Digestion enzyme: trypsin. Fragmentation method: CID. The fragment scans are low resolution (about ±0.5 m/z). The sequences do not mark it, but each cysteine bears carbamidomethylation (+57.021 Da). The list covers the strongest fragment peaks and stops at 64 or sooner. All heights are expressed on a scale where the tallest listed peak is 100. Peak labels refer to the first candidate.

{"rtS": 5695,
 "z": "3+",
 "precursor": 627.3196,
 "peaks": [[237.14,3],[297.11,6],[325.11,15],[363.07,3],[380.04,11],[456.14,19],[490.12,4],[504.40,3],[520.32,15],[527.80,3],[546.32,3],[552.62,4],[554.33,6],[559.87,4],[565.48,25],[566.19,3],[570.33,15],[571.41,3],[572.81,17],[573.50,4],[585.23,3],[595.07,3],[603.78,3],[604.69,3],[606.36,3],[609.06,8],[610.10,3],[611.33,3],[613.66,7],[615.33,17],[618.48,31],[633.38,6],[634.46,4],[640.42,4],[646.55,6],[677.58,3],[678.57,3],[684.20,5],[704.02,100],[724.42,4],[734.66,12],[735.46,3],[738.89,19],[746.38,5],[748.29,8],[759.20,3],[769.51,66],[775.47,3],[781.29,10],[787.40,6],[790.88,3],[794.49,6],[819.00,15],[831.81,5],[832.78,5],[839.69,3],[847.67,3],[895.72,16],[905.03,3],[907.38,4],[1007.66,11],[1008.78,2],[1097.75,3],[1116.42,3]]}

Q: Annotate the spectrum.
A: y4 at 520.32, y5 +L at 633.38, y6 +L at 746.38, y7 +T at 847.67, y8 +C at 1007.66, y8++ at 504.40, y9++ +H at 572.81, y11++ +YV at 704.02, y12++ +M at 769.51, y13++ +V at 819.00, b3-H2O at 325.11, b4-H2O at 456.14, y5-H2O or b10-H2O++ at 615.33, y8 isotope at 1008.78

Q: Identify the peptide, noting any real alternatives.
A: ENVMYVHCTLLPYIK [very strong, 99%]